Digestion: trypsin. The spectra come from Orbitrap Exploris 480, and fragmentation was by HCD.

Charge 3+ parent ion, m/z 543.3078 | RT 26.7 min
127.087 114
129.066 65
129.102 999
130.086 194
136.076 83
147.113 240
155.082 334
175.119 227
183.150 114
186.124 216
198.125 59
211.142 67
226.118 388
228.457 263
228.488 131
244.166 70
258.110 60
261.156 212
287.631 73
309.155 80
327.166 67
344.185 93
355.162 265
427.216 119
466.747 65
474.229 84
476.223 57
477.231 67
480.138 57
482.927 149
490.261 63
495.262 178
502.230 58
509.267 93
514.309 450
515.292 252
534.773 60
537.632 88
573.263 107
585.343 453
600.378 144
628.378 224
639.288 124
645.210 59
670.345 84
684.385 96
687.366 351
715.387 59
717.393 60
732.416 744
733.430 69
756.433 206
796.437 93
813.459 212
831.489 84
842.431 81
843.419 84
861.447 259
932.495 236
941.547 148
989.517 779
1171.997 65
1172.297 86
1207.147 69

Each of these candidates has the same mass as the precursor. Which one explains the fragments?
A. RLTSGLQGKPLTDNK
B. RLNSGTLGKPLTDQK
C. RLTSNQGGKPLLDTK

RLTSGLQGKPLTDNK, option A. Ion types: b and y; matched: 12 for A, 1 for B and 2 for C.

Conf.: very strong, 99%
Assignments: 147.113 is y1 +K, 261.156 is y2 +N, 477.231 is y4 +TD, 687.366 is y6 +PL, 344.185 is y6++, 186.124 is b3++ +RLT, 515.292 is b5 +SG, 628.378 is b6 +L, 756.433 is b7 +Q, 813.459 is b8 +G, 941.547 is b9 +K, 684.385 is b13++, 129.102 is y1-H2O, 130.086 is y1-NH3, 670.345 is y6-NH3, 127.087 is b2-NH3++, 796.437 is b8-NH3, 600.378 is a6, 537.632 is parent-NH3+++, 427.216 is internal PLTD